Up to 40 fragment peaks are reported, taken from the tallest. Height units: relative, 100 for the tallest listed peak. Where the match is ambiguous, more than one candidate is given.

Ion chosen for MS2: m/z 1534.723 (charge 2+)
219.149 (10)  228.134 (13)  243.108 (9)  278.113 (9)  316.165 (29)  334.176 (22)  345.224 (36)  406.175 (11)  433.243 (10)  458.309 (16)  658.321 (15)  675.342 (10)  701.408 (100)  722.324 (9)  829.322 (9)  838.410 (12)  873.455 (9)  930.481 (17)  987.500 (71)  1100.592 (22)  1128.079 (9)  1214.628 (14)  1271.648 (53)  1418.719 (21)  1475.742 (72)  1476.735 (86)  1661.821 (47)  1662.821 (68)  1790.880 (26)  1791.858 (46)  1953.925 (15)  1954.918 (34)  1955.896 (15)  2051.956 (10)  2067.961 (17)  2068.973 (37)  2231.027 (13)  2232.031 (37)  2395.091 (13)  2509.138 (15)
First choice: VSFVQNYYNYEWGFGNIGGGDGWLGLR (confidence 99%)
Mods: none
Formula: C144H194N36O40
Monoisotopic mass: 3067.4253 Da
Explained intensity: 84%
Backbone bonds with an ion: 19 of 26
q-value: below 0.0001
Annotation:
345.22 → y3
458.31 → y4
701.41 → y6
873.46 → y8
930.48 → y9
987.50 → y10
1100.59 → y11
1214.63 → y12
1271.65 → y13
1418.72 → y14
1475.74 → y15
1661.82 → y16
1790.88 → y17
1953.93 → y18
2067.96 → y19
2231.03 → y20
334.18 → b3
433.24 → b4
675.34 → b6
838.41 → b7
316.17 → b3-18
658.32 → b6-17
228.13 → internal-VQ
243.11 → internal-QN
278.11 → internal-NY
406.18 → internal-QNY
1476.74 → y15 13C
1662.82 → y16 13C
1954.92 → y18 13C
2068.97 → y19 13C

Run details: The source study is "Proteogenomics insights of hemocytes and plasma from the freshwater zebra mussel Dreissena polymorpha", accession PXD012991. Sample species: Dreissena polymorpha. The peptides come from proteins digested with trypsin. Mass spectrometer: Q Exactive.